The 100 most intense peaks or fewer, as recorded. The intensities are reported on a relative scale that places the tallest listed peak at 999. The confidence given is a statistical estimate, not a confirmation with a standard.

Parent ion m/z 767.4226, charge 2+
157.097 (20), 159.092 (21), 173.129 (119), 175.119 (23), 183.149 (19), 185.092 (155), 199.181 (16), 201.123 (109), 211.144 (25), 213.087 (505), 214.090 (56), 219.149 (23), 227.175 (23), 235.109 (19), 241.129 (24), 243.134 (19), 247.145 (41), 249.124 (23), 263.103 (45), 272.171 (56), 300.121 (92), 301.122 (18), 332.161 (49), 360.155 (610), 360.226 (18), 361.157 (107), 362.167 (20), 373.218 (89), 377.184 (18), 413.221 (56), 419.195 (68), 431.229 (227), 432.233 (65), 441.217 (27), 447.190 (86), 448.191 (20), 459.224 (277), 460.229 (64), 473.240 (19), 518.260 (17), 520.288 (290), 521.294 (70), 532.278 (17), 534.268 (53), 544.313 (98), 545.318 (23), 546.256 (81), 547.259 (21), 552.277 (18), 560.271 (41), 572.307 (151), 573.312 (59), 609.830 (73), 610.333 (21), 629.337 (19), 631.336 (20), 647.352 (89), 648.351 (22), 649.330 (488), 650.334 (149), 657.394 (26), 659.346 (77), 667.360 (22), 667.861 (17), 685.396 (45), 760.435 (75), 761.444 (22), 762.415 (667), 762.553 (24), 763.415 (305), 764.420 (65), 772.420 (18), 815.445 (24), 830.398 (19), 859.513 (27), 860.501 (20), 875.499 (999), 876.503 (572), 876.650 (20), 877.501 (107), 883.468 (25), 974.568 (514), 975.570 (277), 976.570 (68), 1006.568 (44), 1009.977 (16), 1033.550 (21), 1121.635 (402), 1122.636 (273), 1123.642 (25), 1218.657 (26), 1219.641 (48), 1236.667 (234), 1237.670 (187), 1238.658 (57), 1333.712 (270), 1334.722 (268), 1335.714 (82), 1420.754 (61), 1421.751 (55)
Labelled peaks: [(272.17, "y2 +RP"), (373.22, "y3 +T"), (520.29, "y4 +F"), (649.33, "y5 +E"), (762.42, "y6 +L"), (875.50, "y7 +L"), (974.57, "y8 +V"), (1121.64, "y9 +F"), (1236.67, "y10 +D"), (1333.71, "y11 +P"), (667.36, "y11²⁺"), (1420.75, "y12 +S"), (201.12, "b2 +IS"), (560.27, "b5 +PDF"), (659.35, "b6 +V"), (772.42, "b7 +L"), (1218.66, "y10-H2O"), (1219.64, "y10-NH3"), (609.83, "y10-H2O²⁺"), (173.13, "a2"), (532.28, "a5"), (157.10, "internal-SP-CO"), (185.09, "internal-SP"), (199.18, "internal-LL-CO"), (213.09, "internal-PD"), (219.15, "internal-FV-CO"), (227.18, "internal-LL"), (235.11, "internal-DF-CO"), (243.13, "internal-LE"), (247.15, "internal-FV"), (249.12, "internal-FT"), (263.10, "internal-DF"), (300.12, "internal-SPD"), (360.16, "internal-PDF"), (360.23, "internal-FVL"), (447.19, "internal-SPDF"), (459.22, "internal-PDFV"), (534.27, "internal-EFTR"), (572.31, "internal-PDFVL"), (685.40, "internal-PDFVLL"), (214.09, "internal-PD 13C"), (301.12, "internal-SPD 13C"), (361.16, "internal-PDF 13C"), (448.19, "internal-SPDF 13C"), (460.23, "internal-PDFV 13C"), (521.29, "y4 13C"), (573.31, "internal-PDFVL 13C"), (610.33, "y10-H2O²⁺ 13C"), (650.33, "y5 13C"), (667.86, "y11²⁺ 13C"), (763.42, "y6 13C"), (764.42, "y6 13C2"), (876.50, "y7 13C"), (877.50, "y7 13C2"), (975.57, "y8 13C"), (976.57, "y8 13C2"), (1122.64, "y9 13C"), (1123.64, "y9 13C2"), (1237.67, "y10 13C"), (1334.72, "y11 13C"), (1421.75, "y12 13C")]
Peptide call: ISPDFVLLEFTRP (0.99)
Modifications: none; Molecular formula: C73H112N16O20; Monoisotopic mass: 1532.8239 Da; Precursor mass error: +4.4 ppm; Explained intensity: 86%; Bond coverage: 11 of 12; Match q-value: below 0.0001; Taxon: Bdellovibrio bacteriovorus; Neutral mass: 1532.831 Da; Residues whose order the peaks leave open: R12-P13

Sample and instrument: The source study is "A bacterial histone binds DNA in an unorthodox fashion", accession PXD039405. The sample: organism: Bdellovibrio bacteriovorus; material: cells; extract: whole cell extract; method: Q Exactive, HCD, 120 min gradient. Digestion was done with trypsin. Tandem mass spectra were obtained by HCD.